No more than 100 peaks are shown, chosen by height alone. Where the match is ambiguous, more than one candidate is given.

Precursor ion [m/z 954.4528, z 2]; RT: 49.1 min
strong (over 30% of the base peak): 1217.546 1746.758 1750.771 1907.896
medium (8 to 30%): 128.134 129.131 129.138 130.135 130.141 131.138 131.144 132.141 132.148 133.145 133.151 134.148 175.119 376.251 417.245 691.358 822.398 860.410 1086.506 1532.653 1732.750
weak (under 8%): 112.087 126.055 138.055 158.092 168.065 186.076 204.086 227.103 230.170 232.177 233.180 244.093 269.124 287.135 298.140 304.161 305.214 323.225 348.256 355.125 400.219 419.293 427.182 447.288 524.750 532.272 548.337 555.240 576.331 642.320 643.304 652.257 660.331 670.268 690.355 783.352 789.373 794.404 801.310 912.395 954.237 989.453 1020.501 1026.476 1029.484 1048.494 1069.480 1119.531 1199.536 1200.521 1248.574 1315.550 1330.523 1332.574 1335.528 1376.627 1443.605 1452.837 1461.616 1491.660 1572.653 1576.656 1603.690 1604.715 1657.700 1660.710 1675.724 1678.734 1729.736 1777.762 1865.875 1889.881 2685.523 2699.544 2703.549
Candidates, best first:
1. (+304.21)-AAEDMPEAEQDLER [very strong]
Mods: a TMTpro tag on the N-terminus; Elemental formula: C72[13C]7H127N19[15N]2O31S; Theoretical neutral mass: 1906.8903 Da; Mass error: +0.4 ppm; Protein's organism: Rattus norvegicus; Order not fixed by the main ion series: none
Labelled peaks: {"112.087": "imm. R-NH3", "128.134": "reporter ion", "129.131": "reporter ion", "129.138": "reporter ion", "130.135": "reporter ion", "130.141": "reporter ion", "131.138": "reporter ion", "131.144": "reporter ion", "132.141": "reporter ion", "132.148": "reporter ion", "133.145": "reporter ion", "133.151": "reporter ion", "134.148": "reporter ion", "158.092": "y1-NH3", "175.119": "y1", "227.103": "PE internal", "244.093": "QD internal", "287.135": "y2-NH3", "298.140": "PEA internal", "304.161": "y2", "305.214": "intact tag", "348.256": "a1", "376.251": "b1", "400.219": "y3-NH3", "417.245": "y3", "419.293": "a2", "427.182": "PEAE internal", "447.288": "b2", "532.272": "y4", "548.337": "a3", "555.240": "PEAEQ internal", "576.331": "b3", "642.320": "y5-H2O", "643.304": "y5-NH3", "660.331": "y5", "670.268": "PEAEQD internal", "691.358": "b4", "789.373": "y6", "794.404": "a5", "822.398": "b5", "860.410": "y7", "989.453": "y8", "1020.501": "a7", "1048.494": "b7", "1069.480": "y9-NH3", "1086.506": "y9", "1119.531": "b8", "1199.536": "y10-H2O", "1200.521": "y10-NH3", "1217.546": "y10", "1248.574": "b9", "1315.550": "y11-NH3", "1332.574": "y11", "1376.627": "b10", "1443.605": "y12-H2O", "1461.616": "y12", "1491.660": "b11", "1532.653": "y13", "1907.896": "parent"}

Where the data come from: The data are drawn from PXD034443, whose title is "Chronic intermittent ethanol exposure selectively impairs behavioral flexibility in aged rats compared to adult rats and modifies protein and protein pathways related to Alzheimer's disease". This sample is of Rattus norvegicus origin. Sample details: material: hippocampus; time: aged (70 weeks old at start); tmt mix: ethanol gavage and water gavage rats; fraction: 20. The digestion used trypsin. Instrument: Q Exactive HF.